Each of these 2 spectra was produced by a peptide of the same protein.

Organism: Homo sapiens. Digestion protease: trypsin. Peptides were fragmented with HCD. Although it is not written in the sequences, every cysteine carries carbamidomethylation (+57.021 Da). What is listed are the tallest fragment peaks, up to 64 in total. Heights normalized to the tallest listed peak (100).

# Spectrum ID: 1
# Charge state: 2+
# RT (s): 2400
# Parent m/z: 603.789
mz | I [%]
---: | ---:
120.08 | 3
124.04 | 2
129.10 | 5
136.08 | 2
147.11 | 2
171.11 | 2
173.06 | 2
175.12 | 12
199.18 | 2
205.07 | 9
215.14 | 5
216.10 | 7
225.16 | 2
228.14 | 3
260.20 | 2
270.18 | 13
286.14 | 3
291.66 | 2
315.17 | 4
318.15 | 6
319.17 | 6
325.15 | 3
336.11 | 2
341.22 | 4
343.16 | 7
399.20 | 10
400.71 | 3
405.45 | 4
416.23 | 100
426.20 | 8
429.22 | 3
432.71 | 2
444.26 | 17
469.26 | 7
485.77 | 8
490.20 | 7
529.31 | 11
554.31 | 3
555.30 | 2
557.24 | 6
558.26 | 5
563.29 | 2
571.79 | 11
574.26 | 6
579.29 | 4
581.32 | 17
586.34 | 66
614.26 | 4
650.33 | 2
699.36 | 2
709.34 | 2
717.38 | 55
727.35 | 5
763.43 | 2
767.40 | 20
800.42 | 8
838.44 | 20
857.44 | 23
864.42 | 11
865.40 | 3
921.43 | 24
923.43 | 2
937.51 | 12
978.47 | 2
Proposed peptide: GDLGM(+15.99)MGLPGSR
Estimated probability: 99%
Fragment annotation: 416.23 = y4 | 586.34 = y6 | 717.38 = y7 | 921.43 = y9 | 857.44 = y9-CH4SO | 175.12 = y1 | 571.79 = precursor-CH4SO 2+ | 529.31 = y5 | 864.42 = y8 | 399.20 = y4-NH3 | 205.07 = internal-GM(+15.99) | 426.20 = b5-CH4SO | 490.20 = b5 | 343.16 = b4 | 318.15 = internal-LGM(+15.99) | 557.24 = b6-CH4SO | 319.17 = y3 | 727.35 = b8-CH4SO | 315.17 = a4 | 614.26 = b7-CH4SO | 325.15 = b4-H2O | 286.14 = b3 | 400.71 = y8-CH4SO 2+ | 432.71 = y8 2+ | 171.11 = internal-LG | 173.06 = b2 | 336.11 = internal-GM(+15.99)M

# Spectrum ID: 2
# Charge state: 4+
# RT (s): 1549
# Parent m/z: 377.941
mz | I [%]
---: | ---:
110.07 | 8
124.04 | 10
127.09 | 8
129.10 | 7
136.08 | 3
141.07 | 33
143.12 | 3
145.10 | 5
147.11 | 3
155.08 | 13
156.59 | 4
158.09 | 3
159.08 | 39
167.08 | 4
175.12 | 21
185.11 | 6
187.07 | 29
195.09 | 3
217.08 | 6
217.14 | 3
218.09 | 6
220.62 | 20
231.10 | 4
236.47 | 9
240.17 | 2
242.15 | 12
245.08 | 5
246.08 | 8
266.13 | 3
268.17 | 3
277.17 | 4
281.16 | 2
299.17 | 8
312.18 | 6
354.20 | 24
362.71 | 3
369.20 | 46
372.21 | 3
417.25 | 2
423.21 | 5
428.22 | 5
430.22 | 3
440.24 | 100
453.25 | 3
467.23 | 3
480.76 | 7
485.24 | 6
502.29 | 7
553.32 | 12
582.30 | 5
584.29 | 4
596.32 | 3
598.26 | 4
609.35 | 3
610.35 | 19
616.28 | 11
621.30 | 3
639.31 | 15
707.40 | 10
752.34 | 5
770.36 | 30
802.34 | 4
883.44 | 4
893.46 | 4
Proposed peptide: GEM(+15.99)GPKGEPGIAGHR
Estimated probability: 99%
Fragment annotation: 440.24 = y4 | 369.20 = y3 | 159.08 = a2 | 187.07 = b2 | 354.20 = y7 2+ | 175.12 = y1 | 220.62 = y4 2+ | 610.35 = y6 | 155.08 = internal-GP | 242.15 = internal-GIA | 553.32 = y5 | 616.28 = b6 | 707.40 = y7 | 236.47 = y7 3+ | 110.07 = Imm-H | 299.17 = internal-GIAG | 127.09 = internal-GP-CO | 185.11 = y3 2+ | 312.18 = y2 | 423.21 = y4-NH3 | 893.46 = y9 | 277.17 = y5 2+ | 802.34 = b8 | 598.26 = b6-H2O | 156.59 = y2 2+ | 158.09 = y1-NH3 | 430.22 = internal-M(+15.99)GPK | 195.09 = internal-GH | 268.17 = internal-PGI | 266.13 = internal-AGH

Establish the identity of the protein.
Acetylcholinesterase collagenic tail peptide (COLQ, Q9Y215).

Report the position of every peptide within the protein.
GDLGMMGLPGSR (159-170), GEMGPKGEPGIAGHR (213-227).

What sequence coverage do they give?
The protein has 455 residues and they cover 27 of them (6%).